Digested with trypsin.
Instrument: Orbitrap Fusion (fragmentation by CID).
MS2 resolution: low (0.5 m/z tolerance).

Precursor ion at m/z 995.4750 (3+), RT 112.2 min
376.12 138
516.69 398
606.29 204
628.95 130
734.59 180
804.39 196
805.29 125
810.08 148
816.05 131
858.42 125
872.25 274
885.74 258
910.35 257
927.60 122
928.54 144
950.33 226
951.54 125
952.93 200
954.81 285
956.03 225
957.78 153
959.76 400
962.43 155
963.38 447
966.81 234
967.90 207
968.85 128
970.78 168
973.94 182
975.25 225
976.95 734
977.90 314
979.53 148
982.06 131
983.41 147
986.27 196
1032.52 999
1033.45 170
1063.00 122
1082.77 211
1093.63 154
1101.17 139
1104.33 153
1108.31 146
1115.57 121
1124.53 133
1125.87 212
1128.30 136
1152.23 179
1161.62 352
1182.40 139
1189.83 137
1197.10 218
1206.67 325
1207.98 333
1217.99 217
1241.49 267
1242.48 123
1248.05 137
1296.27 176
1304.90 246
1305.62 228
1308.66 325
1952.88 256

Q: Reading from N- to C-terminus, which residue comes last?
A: The residue is lysine (K).

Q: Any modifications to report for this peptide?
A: Yes. The peptide carries the following: carbamidomethylation on C15 and a TMT 6/10/11-plex tag on K24.

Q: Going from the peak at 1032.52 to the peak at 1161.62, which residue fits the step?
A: The residue mass of glutamate (E) is 129.04, which matches the gap of 129.10.

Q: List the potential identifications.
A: AYHEQLSVAEITSSC[+57.0215]FEPNSQMVK[+229.1629] (confidence 0.90)

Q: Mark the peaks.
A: 376.12 (y1); 516.69 (y7(2+)); 606.29 (y3); 804.39 (y5-NH3); 805.29 (y5-NH3 13C); 872.25 (y13(2+)); 910.35 (b8-H2O); 928.54 (b8); 976.95 (b17(2+)); 1032.52 (y7); 1033.45 (y7 13C); 1082.77 (b19(2+)); 1125.87 (b20(2+)); 1161.62 (y8); 1241.49 (b11); 1242.48 (b11 13C); 1296.27 (b23-H2O(2+)); 1308.66 (y9); 1952.88 (b17)

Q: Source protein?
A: Tubulin alpha-8 chain (TUBA8, Q9NY65), residues 281 to 304.

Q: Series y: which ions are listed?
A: y1, y3, y7, y8, y9 and y13.

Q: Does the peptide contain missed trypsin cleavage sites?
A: Missed cleavages: none.